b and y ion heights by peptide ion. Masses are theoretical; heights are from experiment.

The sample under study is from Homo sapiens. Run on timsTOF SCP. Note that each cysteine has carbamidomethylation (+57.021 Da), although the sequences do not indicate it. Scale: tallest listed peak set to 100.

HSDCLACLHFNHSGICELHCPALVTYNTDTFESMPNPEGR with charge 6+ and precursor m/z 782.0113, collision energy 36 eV
335.169 71 y6^2+
458.236 25 y4
508.727 69 y9^2+
572.279 36 y5
669.331 100 y6
678.285 35 b11^2+
800.372 60 y7
887.404 42 y8
957.392 75 b8
1016.447 48 y9
1071.494 52 y19^2+
1163.515 8 y10

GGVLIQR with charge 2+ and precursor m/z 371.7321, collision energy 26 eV
214.119 32 b3
303.178 26 y2
416.262 100 y3
529.346 75 y4
628.414 21 y5
685.436 23 y6

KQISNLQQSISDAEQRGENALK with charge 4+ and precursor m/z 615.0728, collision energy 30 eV
316.174 42 y6^2+
342.706 100 b6^2+
370.245 66 b3
406.735 94 b7^2+
457.277 38 b4
458.254 44 y8^2+
558.294 48 y10^2+
571.320 70 b5
615.807 44 y11^2+
659.323 62 y12^2+
684.404 58 b6
715.865 87 y13^2+
759.381 47 y14^2+
812.462 53 b7
823.411 78 y15^2+
887.440 41 y16^2+
1044.543 57 y9

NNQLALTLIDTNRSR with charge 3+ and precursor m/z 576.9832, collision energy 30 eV
229.093 7 b2
262.151 1 y2
317.175 6 y5^2+
357.152 17 b3
374.688 5 y6^2+
418.252 3 y3
431.230 6 y7^2+
470.236 8 b4
487.773 19 y8^2+
532.295 2 y4
538.296 27 y9^2+
541.273 4 b5
594.838 42 y10^2+
630.357 100 y11^2+
633.343 11 y5
654.357 1 b6
686.899 81 y12^2+
734.399 1 b13^2+
748.370 4 y6
750.928 50 y13^2+
755.405 1 b7
807.950 6 y14^2+
861.454 5 y7
868.489 1 b8
974.538 2 y8
1075.585 1 y9
1259.707 1 y11

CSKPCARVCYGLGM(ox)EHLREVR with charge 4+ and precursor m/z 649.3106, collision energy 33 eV
274.187 63 y2
376.165 100 b3
403.230 37 y3
405.241 51 y6^2+
571.790 15 y9^2+
633.248 73 b5
738.375 36 y12^2+

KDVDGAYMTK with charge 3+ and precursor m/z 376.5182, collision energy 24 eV
244.129 74 b2
379.201 100 y3
458.225 49 b4
542.264 66 y4
586.283 66 b6

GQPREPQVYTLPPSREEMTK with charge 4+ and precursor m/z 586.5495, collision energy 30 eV
537.766 100 y9^2+
568.284 67 b5
594.308 59 y10^2+
644.832 27 y11^2+
775.898 47 y13^2+
1074.525 66 y9

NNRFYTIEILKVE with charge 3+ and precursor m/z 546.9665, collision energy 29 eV
365.721 100 y6^2+
375.224 66 y3
385.194 68 b3
488.308 74 y4
532.263 47 b4
601.392 41 y5
695.326 44 b5
730.435 68 y6
796.374 78 b6
843.519 52 y7
909.458 50 b7
1038.500 61 b8

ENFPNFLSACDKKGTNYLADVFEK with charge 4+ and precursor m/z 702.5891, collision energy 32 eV
244.093 54 b2
354.682 100 y6^2+
423.224 42 y3
522.292 42 y4
708.356 57 y6
749.325 54 b6
821.440 68 y7
929.954 88 y16^2+

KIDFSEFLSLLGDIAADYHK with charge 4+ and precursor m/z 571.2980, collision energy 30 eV
504.282 15 b4
534.274 76 b9^2+
633.299 95 y5
704.336 94 y6
720.356 100 b6
817.420 77 y7
867.425 36 b7
989.469 50 y9

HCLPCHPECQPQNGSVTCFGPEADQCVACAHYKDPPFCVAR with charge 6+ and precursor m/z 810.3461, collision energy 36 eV
298.097 73 b2
516.213 100 b8^2+
660.258 67 b10^2+
772.813 54 b12^2+
805.323 30 b6
846.393 9 y14^2+
846.429 18 y7
1039.972 23 y17^2+
1097.485 38 y18^2+
1246.051 80 y21^2+
1319.508 37 b10

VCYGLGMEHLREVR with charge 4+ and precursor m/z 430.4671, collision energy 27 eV
260.106 11 b2
274.187 33 y2
280.169 5 y4^2+
336.711 7 y5^2+
403.230 11 y3
405.241 28 y6^2+
423.170 4 b3
469.762 25 y7^2+
480.191 11 b4
524.223 1 b9^2+
535.282 19 y8^2+
559.331 5 y4
563.793 100 y9^2+
593.275 2 b5
620.335 28 y10^2+
648.846 99 y11^2+
650.297 1 b6
672.415 6 y5
730.377 33 y12^2+
809.474 6 y6
938.517 2 y7
1069.557 1 y8
1126.579 2 y9
1239.663 1 y10

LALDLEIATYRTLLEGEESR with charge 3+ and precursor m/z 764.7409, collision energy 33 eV
413.239 59 b4
526.324 85 b5
577.258 30 y5
595.312 61 y10^2+
655.366 48 b6
706.300 62 y6
727.368 50 y12^2+
762.886 43 y13^2+
768.450 40 b7
819.384 30 y7
819.428 65 y14^2+
839.487 11 b8
858.483 40 b15^2+
883.950 38 y15^2+
932.468 29 y8
940.492 100 y16^2+
998.005 35 y17^2+
1054.547 37 y18^2+
1090.066 44 y19^2+
1103.598 26 b10

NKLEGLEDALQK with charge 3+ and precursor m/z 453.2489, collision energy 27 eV
243.145 100 b2
459.293 18 y4
485.272 40 b4
542.288 40 b10^2+
542.293 50 b5
574.320 92 y5
655.377 27 b6
703.362 94 y6
784.420 42 b7
873.468 38 y8